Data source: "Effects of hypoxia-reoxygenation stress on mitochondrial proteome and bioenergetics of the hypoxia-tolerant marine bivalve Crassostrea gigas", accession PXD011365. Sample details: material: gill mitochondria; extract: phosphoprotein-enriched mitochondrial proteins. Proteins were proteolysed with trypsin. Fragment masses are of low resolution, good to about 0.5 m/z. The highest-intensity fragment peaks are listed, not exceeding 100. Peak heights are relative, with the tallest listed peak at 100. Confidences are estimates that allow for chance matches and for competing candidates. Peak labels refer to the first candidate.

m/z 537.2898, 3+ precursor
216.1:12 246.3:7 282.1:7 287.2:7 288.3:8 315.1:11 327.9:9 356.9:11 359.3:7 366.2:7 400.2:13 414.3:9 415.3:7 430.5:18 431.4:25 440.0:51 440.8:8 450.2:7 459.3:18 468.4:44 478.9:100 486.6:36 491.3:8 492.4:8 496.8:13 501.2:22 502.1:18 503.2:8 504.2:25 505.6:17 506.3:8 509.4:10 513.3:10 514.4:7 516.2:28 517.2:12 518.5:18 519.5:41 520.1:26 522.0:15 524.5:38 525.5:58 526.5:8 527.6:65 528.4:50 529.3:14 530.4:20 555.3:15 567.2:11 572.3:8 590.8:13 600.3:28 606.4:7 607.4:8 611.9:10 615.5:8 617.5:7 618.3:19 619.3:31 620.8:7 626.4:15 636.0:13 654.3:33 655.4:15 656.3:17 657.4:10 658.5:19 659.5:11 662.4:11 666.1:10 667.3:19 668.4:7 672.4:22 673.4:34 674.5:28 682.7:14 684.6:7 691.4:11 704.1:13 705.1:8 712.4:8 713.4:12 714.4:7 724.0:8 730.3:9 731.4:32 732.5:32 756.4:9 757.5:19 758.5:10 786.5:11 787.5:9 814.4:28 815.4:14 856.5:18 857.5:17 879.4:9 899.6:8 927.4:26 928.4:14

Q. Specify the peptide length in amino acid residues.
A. 15 residues.

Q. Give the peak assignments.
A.
  246.3 y2
  359.3 y3
  501.2 y5
  600.3 y6
  731.4 y7
  366.2 y7^2
  478.9 y9^2
  567.2 b5
  654.3 b6
  879.4 b8
  440.0 b8^2
  555.3 b10^2
  590.8 b11^2
  626.4 b12^2
  430.5 y8^2 or y4
  655.4 b6 M+1

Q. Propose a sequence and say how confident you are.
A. HAIMNSPQMVAALVK [high, 99%]